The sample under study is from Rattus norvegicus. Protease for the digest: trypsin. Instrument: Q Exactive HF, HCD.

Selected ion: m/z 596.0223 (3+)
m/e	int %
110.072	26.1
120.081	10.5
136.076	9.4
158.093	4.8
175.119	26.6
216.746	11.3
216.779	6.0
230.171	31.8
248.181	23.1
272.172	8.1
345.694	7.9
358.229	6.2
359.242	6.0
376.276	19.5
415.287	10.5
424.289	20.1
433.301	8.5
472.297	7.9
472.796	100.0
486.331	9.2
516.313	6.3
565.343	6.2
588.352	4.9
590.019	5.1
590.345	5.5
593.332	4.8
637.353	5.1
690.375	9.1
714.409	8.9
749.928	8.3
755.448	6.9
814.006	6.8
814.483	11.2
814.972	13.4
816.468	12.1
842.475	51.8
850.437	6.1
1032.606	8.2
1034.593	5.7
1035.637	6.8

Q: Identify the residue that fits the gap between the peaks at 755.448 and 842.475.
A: The residue matching the gap of 87.027 is serine (S), residue mass 87.032.

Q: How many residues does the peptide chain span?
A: Its length is 12 residues.

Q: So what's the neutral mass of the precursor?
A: The value is 1785.045 Da, the product of (m/z − 1.00728) and 3.

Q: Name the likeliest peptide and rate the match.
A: (tmt)-K(tmt)LEN(deam)SPLGEALR [99%]

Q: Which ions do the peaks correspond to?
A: [(158.093, "y1-NH3"), (175.119, "y1"), (230.171, "tag ion"), (359.242, "y3"), (415.287, "b3^2+"), (472.796, "b4^2+"), (516.313, "b5^2+"), (590.019, "precursor-H2O^3+"), (590.345, "precursor-NH3^3+"), (714.409, "b9^2+"), (749.928, "b10^2+"), (755.448, "y7"), (842.475, "y8")]